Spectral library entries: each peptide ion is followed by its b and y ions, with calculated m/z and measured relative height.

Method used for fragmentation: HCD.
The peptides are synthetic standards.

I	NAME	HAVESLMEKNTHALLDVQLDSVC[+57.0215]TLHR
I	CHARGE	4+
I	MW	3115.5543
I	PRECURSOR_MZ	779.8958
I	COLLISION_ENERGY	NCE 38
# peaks
[175.1190,41] = y1
[209.1033,100] = b2
[308.1717,23] = b3
[312.1779,20] = y2
[343.6738,10] = y5++
[393.2080,4] = y6++
[425.2619,16] = y3
[436.7240,7] = y7++
[437.2143,21] = b4
[459.8908,16] = b12+++
[483.5699,21] = b13+++
[494.2375,2] = y8++
[521.2646,9] = b14+++
[524.2463,11] = b5
[526.3096,24] = y4
[550.7795,3] = y9++
[558.9592,4] = b15+++
[597.3016,57] = b16+++
[620.8032,8] = b11++
[630.3243,2] = b17+++
[637.3304,21] = b6
[686.3403,72] = y5
[689.3326,15] = b12++
[724.8512,15] = b13++
[768.3709,17] = b7
[781.3932,20] = b14++
[785.4087,21] = y6
[827.4177,7] = y21+++
[837.9352,6] = b15++
[872.4407,54] = y7
[895.4487,32] = b16++
[897.4135,10] = b8
[944.9829,11] = b17++
[987.4677,64] = y8
[1025.5084,3] = b9
[1100.5518,35] = y9
[1228.6102,11] = y10
[1240.5990,4] = b11
[1327.6787,4] = y11
[1442.7057,5] = y12

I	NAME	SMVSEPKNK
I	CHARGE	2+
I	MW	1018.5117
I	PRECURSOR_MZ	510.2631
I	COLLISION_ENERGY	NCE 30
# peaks
[147.1128,10] = y1
[219.0798,96] = b2
[261.1557,11] = y2
[318.1482,15] = b3
[351.6927,5] = y6++
[401.2269,32] = y7++
[405.1802,3] = b4
[466.7471,8] = y8++
[486.3035,73] = y4
[534.2228,1] = b5
[615.3461,9] = y5
[702.3781,100] = y6
[801.4465,88] = y7

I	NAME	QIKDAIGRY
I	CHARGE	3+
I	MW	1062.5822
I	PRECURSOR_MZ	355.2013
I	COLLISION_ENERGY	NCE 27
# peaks
[182.0812,1] = y1
[198.1055,1] = y3++
[242.1499,1] = b2
[254.6475,2] = y4++
[278.6581,1] = b5++
[338.1823,1] = y2
[370.2449,1] = b3
[395.2037,100] = y3
[411.7271,4] = y7++
[441.7614,1] = b8++
[485.2718,1] = b4
[508.2878,16] = y4
[556.3090,6] = b5
[579.3250,8] = y5
[694.3519,9] = y6
[822.4468,1] = y7

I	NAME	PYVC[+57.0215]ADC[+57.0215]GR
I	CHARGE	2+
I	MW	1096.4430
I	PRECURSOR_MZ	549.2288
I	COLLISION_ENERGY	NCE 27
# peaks
[175.1190,1] = y1
[232.1404,2] = y2
[261.1234,68] = b2
[360.1918,19] = b3
[369.6365,3] = y6++
[392.1711,17] = y3
[419.1707,5] = y7++
[500.7024,5] = y8++
[507.1980,9] = y4
[520.2224,6] = b4
[578.2351,22] = y5
[591.2595,1] = b5
[706.2865,5] = b6
[738.2657,81] = y6
[837.3342,100] = y7
[1000.3975,35] = y8

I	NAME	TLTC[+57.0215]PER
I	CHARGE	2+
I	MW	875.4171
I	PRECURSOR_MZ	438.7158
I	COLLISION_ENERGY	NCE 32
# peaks
[175.1190,28] = y1
[215.1390,23] = b2
[281.1261,3] = y4++
[331.6500,7] = y5++
[388.1920,2] = y6++
[401.2143,38] = y3
[561.2449,24] = y4
[662.2927,100] = y5
[775.3767,5] = y6

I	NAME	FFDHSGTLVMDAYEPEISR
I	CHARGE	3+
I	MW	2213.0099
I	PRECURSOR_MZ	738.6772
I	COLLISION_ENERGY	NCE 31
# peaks
[175.1190,6] = y1
[262.1510,7] = y2
[295.1441,1] = b2
[301.1689,17] = y5++
[346.1454,5] = b6++
[375.2350,10] = y3
[396.6692,1] = b7++
[410.1711,1] = b3
[447.2218,1] = y7++
[453.2112,3] = b8++
[502.7455,4] = b9++
[504.2776,5] = y4
[547.2300,3] = b4
[568.2657,1] = b10++
[601.3304,100] = y5
[625.7792,7] = b11++
[634.2620,4] = b5
[661.2977,1] = b12++
[691.2834,2] = b6
[730.3730,30] = y6
[792.3311,10] = b7
[893.4363,35] = y7
[905.4152,27] = b8
[960.4438,1] = y17++
[964.4734,14] = y8
[1004.4836,25] = b9
[1079.5004,18] = y9
[1210.5409,8] = y10
[1250.5510,6] = b11
[1309.6093,1] = y11
[1321.5881,7] = b12
[1484.6515,1] = b13
[1613.6941,1] = b14